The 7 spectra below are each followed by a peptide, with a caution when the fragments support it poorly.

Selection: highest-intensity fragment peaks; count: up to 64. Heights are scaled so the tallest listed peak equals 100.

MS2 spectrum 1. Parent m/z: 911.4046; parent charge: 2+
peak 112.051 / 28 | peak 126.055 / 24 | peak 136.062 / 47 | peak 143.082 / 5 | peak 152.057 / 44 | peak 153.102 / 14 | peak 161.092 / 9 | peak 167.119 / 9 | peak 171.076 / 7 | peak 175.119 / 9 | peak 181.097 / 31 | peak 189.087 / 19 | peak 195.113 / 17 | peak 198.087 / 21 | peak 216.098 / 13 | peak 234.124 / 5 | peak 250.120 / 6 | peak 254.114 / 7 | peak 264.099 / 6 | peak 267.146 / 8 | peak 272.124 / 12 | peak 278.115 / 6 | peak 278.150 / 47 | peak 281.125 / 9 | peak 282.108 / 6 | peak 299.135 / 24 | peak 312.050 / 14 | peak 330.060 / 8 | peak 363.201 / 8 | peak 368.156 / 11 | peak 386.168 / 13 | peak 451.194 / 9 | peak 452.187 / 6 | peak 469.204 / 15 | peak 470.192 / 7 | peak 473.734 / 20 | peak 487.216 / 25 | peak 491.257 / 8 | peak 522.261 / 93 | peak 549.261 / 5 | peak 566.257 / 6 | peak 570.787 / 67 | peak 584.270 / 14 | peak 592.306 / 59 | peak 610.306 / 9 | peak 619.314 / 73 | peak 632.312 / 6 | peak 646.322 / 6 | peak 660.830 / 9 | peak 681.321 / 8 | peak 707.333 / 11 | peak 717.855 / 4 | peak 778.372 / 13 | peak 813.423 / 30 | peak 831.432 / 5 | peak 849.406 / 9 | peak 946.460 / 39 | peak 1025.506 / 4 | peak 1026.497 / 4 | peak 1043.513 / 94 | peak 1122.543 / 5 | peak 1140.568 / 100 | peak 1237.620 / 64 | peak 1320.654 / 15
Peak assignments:
175.12,y1
363.20,y3
491.26,y5
592.31,y6
707.33,y7
778.37,y8
849.41,y9
946.46,y10
473.73,y10++
1043.51,y11
522.26,y11++
1140.57,y12
570.79,y12++
1237.62,y13
619.31,y13++
189.09,b2
1025.51,y11-H2O
610.31,y13-H2O++
1320.65,y14-H3PO4
660.83,y14-H3PO4++
717.86,y15-H3PO4++
171.08,b2-H2O
272.12,b3-H2O
386.17,b4-H2O
487.22,b5-H3PO4
584.27,b6-H3PO4
681.32,b7-H3PO4
161.09,a2
143.08,int(AA)
167.12,int(PP-CO)
195.11,int(PP)
198.09,int(TN-H2O)
216.10,int(TN)
Sequence: TSTNT[Phospho]PPPPAADTGASTR [very high, 99%]
Modifications: phosphorylation on T5 | Mass error: +0.3 ppm | Matched intensity: 66% | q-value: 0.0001 | Source protein: Maintenance of telomere capping protein 1 (NCU02899, Q7SHK5)

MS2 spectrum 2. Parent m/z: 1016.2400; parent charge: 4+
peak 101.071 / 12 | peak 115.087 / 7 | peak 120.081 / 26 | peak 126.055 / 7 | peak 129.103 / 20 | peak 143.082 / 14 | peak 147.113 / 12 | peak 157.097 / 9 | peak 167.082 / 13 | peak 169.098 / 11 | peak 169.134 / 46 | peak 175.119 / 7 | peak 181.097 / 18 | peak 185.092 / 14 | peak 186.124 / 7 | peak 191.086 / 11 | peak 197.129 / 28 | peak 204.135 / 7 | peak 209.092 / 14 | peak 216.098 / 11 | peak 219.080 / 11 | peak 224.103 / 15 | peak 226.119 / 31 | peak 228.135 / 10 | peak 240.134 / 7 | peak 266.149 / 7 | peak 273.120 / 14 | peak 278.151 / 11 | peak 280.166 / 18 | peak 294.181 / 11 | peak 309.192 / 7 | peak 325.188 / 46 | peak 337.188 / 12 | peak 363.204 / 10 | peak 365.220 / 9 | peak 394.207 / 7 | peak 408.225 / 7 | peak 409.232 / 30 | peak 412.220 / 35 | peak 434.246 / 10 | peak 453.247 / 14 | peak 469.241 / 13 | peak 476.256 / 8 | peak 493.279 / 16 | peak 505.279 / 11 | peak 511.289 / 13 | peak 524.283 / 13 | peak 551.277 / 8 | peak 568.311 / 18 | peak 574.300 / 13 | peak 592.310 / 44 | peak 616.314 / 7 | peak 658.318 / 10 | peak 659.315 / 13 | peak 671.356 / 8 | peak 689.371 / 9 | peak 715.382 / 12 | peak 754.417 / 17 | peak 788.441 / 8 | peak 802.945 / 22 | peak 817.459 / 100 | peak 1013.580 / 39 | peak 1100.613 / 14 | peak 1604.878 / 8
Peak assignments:
147.11,y1
294.18,y2
365.22,y3
493.28,y4
817.46,y7
409.23,y7++
1013.58,y9
1100.61,y10
754.42,y15++
1604.88,y16
802.95,y16++
219.08,b2
129.10,y1-H2O
476.26,y4-NH3
191.09,a2
240.13,int(PAA)
266.15,int(PPA)
273.12,int(SGQ)
325.19,int(PVQ)
337.19,int(PPAA)
363.20,int(PPPA)
408.23,int(PPAAA)
412.22,int(PSLN)
453.25,int(PQVQ)
505.28,int(PPPAAA)
511.29,int(PSLNV)
524.28,int(PQVQA)
671.36,int(PQVQAF)
101.07,imm. Q
120.08,imm. F
Sequence: SMSGQS[Phospho]FDDVFGPSLNVPVQSPTPPPAAASPVPQVQAFK [very low, 30%]; else SMS[Phospho]GQSFDDVFGPSLNVPVQSPTPPPAAASPVPQVQAFK [very low, 25%]; else SMSGQSFDDVFGPSLNVPVQS[Phospho]PTPPPAAASPVPQVQAFK [very low, 20%]; else SMSGQSFDDVFGPS[Phospho]LNVPVQSPTPPPAAASPVPQVQAFK [very low, 5%]
Source protein: EF hand domain-containing protein (NCU09469, Q7SC12)

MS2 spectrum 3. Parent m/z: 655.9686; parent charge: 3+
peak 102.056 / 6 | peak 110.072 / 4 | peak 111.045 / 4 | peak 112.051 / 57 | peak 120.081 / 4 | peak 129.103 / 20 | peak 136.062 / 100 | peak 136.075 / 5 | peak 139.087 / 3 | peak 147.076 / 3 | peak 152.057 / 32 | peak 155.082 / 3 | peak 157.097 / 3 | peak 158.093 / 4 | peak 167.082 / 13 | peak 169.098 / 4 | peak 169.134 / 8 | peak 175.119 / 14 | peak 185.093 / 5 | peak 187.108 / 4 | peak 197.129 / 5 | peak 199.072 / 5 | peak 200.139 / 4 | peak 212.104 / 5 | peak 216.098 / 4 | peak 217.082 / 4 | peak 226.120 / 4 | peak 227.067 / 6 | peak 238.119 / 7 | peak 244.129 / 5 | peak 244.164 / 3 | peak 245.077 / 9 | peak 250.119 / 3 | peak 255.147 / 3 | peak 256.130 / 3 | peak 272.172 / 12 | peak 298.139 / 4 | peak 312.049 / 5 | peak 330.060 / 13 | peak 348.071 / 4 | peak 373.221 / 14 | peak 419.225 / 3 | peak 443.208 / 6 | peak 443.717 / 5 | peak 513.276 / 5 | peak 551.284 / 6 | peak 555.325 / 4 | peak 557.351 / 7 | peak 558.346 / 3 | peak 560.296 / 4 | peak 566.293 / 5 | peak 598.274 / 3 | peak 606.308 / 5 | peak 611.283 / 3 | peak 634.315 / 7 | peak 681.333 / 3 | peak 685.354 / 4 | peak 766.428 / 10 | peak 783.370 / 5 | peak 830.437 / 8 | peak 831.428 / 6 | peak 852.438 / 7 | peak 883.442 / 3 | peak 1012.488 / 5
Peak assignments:
419.23,y4
634.32,y6
830.44,y8
129.10,y1-H2O
187.11,y2-NH3
783.37,b9-H2O
Sequence: TPSVGNSSAPS[Phospho]APVSQTNGK [very low, 20%]; else TPSVGNSS[Phospho]APSAPVSQTNGK [very low, 15%]; else T[Phospho]PSVGNSSAPSAPVSQTNGK [very low, 15%]; else TPSVGNS[Phospho]SAPSAPVSQTNGK [very low, 5%]

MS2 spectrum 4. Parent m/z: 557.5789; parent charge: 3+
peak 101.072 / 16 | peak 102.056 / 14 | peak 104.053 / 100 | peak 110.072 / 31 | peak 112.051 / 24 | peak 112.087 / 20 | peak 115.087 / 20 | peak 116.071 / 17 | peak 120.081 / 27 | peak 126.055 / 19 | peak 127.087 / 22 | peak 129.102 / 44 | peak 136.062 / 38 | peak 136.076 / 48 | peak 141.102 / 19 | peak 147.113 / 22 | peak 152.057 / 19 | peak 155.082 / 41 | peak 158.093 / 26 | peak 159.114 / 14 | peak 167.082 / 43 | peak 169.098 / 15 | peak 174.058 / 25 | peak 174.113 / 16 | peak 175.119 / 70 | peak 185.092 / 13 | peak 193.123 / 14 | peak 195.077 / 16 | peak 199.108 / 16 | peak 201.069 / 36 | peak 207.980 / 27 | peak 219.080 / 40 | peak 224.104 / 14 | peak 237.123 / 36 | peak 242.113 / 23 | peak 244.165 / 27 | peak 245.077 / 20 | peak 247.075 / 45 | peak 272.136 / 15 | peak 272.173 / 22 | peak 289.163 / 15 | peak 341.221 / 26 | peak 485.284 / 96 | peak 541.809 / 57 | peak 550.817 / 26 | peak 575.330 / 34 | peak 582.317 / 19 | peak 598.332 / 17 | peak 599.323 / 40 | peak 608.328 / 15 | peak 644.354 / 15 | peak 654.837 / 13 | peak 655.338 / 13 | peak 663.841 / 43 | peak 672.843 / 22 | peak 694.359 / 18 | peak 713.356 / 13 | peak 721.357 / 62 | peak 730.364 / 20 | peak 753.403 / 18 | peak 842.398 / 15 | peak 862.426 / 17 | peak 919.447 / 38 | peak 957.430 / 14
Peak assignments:
175.12,y1
289.16,y3
485.28,y5
247.08,b2
158.09,y1-NH3
272.14,y3-NH3
541.81,y11-H3PO4++
599.32,y12-H3PO4++
663.84,y13-H3PO4++
721.36,y14-H3PO4++
219.08,a2
102.06,imm. E
104.05,imm. M
112.09,imm. R-NH3
Sequence: MDEDSTGRLT[Phospho]PVGGR [low, 55%]; else MDEDS[Phospho]TGRLTPVGGR [very low, 35%]; else MDEDST[Phospho]GRLTPVGGR [very low, 5%]
Source protein: Histone deacetylation protein Rxt3 (NCU08417, V5INS1)

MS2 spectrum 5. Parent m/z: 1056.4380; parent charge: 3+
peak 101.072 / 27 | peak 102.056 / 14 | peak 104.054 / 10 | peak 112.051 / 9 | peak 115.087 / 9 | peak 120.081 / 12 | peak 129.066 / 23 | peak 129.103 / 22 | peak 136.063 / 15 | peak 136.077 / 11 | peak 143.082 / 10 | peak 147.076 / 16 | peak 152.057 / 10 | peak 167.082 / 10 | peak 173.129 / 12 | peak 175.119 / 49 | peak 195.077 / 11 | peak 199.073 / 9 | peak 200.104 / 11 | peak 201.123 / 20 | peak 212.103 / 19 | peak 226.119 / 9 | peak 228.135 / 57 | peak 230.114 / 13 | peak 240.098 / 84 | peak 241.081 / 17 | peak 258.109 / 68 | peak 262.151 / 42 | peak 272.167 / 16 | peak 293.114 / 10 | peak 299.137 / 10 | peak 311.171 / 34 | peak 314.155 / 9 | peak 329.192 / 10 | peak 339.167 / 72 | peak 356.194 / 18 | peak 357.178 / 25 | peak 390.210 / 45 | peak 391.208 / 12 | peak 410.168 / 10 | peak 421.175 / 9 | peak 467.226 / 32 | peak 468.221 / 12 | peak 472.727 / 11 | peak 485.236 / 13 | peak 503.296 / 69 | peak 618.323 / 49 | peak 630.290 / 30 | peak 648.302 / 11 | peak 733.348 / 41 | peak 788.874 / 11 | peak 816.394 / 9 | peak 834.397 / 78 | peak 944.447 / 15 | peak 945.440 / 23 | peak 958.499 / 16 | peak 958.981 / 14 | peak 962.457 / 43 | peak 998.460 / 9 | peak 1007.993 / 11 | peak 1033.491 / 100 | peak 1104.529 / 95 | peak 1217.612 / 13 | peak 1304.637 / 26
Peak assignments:
175.12,y1
262.15,y2
390.21,y3
503.30,y4
618.32,y5
733.35,y6
834.40,y7
962.46,y8
1033.49,y9
1104.53,y10
1217.61,y11
1304.64,y12
258.11,b2
357.18,b3
485.24,b4
648.30,b5
944.45,y8-H2O
472.73,y8-H2O++
240.10,b2-H2O
241.08,b2-NH3
339.17,b3-H2O
467.23,b4-H2O
630.29,b5-H2O
102.06,a1
230.11,a2
115.09,int(AA-CO)
143.08,int(AA)
173.13,int(SL-CO)
200.10,int(AQ)
201.12,int(SL)
228.14,int(QV)
293.11,int(YE)
356.19,int(QVQ)
421.18,int(QYE)
101.07,imm. Q
104.05,imm. M
136.08,imm. Y
Sequence: EQVQYEEDDAES[Phospho]TQMSLAAQTDDIQSR [low, 45%]; else EQVQYEEDDAEST[Phospho]QMSLAAQTDDIQSR [low, 45%]; else EQVQYEEDDAESTQMS[Phospho]LAAQTDDIQSR [very low, 5%]
Source protein: Eukaryotic translation initiation factor 3 subunit L (NCU06279, Q7SB62)

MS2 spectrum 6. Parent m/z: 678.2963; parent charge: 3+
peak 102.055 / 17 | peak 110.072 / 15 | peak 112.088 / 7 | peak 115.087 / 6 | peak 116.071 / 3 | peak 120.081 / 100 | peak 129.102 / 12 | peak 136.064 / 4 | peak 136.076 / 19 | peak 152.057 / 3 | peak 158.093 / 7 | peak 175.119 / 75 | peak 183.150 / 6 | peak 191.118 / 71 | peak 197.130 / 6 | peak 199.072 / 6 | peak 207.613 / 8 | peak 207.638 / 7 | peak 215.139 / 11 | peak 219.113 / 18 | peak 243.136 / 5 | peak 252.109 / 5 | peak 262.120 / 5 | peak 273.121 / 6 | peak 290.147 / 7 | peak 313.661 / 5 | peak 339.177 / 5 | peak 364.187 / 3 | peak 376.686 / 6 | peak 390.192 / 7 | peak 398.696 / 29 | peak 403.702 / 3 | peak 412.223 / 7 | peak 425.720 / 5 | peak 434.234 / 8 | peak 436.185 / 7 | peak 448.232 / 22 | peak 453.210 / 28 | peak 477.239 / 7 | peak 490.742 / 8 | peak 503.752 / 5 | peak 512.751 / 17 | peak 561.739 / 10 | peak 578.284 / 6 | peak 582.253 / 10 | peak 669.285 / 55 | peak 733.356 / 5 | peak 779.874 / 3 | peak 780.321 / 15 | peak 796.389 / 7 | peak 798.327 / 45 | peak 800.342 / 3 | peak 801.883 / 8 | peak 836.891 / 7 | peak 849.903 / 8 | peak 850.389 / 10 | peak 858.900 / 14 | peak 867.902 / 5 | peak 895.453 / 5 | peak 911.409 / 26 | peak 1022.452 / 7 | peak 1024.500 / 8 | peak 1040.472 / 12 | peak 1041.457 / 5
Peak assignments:
175.12,y1
290.15,y2
453.21,y3
582.25,y4
669.29,y5
798.33,y6
911.41,y7
219.11,b2
313.66,b5++
364.19,b6++
561.74,b9++
158.09,y1-NH3
273.12,y2-NH3
436.19,y3-NH3
780.32,y6-H2O
1022.45,y8-H2O
733.36,y12-H3PO4++
801.88,y13-H3PO4++
858.90,y14-H3PO4++
796.39,b7-H3PO4
398.70,b7-H3PO4++
895.45,b8-H3PO4
448.23,b8-H3PO4++
1024.50,b9-H3PO4
512.75,b9-H3PO4++
191.12,a2
215.14,int(EI-CO)
243.14,int(EI)
252.11,int(NH)
262.12,int(FN)
102.06,imm. E
110.07,imm. H
112.09,imm. R-NH3
120.08,imm. F
136.08,imm. Y
Sequence: AFNHRTS[Phospho]VEIESEYDR [moderate, 80%]; else AFNHRT[Phospho]SVEIESEYDR [very low, 20%]
Source protein: Smr domain-containing protein (NCU00303, Q7RZR1)

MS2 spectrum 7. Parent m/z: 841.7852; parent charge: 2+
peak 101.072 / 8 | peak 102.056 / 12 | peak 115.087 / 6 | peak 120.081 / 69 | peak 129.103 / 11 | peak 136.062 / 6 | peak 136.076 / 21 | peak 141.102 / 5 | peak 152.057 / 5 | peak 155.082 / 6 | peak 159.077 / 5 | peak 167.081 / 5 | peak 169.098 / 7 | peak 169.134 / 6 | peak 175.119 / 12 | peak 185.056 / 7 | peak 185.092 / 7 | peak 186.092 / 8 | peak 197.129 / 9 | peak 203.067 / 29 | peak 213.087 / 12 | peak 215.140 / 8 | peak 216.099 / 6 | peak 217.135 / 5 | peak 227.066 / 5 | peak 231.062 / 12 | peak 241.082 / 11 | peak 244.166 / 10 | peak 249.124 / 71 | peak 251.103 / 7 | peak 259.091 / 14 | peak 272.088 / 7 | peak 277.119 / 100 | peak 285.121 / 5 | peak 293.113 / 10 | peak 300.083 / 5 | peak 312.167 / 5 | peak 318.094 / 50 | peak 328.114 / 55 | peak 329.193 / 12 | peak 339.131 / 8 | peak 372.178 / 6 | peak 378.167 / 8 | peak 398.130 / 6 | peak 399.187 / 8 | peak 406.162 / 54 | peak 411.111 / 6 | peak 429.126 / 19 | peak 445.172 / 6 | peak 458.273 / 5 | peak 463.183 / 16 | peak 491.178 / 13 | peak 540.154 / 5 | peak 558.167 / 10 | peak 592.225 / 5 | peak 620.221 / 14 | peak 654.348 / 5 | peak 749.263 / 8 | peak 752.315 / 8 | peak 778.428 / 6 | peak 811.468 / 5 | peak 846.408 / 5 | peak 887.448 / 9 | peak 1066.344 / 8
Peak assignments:
277.12,b2
406.16,b3
203.07,y2-H3PO4
318.09,y3-H3PO4
1066.34,y9-H3PO4
249.12,a2
378.17,a3
185.09,int(PD-CO)
213.09,int(PD)
231.06,int(DD)
241.08,int(EE-H2O)
259.09,int(EE)
293.11,int(YE)
328.11,int(PDD)
372.18,int(EEL)
491.18,int(PDDY)
620.22,int(PDDYE)
749.26,int(PDDYEE)
102.06,imm. E
120.08,imm. F
136.08,imm. Y
Sequence: FEELPDDYEEDS[Phospho]D [moderate, 80%]

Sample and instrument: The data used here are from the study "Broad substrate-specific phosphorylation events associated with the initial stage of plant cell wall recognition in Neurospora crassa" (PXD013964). Origin (species): Neurospora crassa. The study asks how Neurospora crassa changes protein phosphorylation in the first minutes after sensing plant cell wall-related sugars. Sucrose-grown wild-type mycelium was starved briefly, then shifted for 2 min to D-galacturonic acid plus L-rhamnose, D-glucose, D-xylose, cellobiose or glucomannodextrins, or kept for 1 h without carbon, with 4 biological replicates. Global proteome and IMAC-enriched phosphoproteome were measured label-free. Proteins were subjected to digestion with trypsin. Measurements were performed with Q Exactive as the instrument.